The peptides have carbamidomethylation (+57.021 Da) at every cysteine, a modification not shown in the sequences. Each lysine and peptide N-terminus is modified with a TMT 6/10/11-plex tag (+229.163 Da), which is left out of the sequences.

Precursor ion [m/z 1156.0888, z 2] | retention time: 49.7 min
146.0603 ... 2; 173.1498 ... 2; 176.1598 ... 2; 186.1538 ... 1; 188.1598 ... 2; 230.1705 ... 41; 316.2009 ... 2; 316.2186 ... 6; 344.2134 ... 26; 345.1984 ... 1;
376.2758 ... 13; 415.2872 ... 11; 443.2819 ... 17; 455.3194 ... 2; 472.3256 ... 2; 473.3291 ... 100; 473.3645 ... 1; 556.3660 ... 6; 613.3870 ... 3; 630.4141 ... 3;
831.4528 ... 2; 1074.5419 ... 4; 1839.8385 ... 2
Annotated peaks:
376.2758	y1
473.3291	y2
344.2134	b1
443.2819	b2
556.3660	b3
613.3870	b4
831.4528	b5
1074.5419	b7
455.3194	y2-H2O
316.2186	a1
415.2872	a2
230.1705	tag ion
Best hit: NVLGW(diox)QDANSTEFDPK, 0.90
PTMs: dioxidation on W5
Precursor error: +4.2 ppm
Explained intensity: 92%
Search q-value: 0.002
Protein: CTP synthase 1 (Ctps1, P70698)
Protein positions: 412-427
Species: Mus musculus
Measured neutral mass: 2310.163 Da

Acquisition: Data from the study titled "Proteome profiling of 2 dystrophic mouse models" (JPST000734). Taxonomy: Mus musculus. Conditions of this sample: strain: C57BL/6 background; material: tibialis anterior muscle; health: mixed: healthy and Duchenne muscular dystrophy models; multiplexed genotypes: wild type, mdx, mdx52 (3 mice each); fraction: IEF fraction 21. Digestion was done with trypsin. Note that the data were acquired on Q Exactive with HCD fragmentation.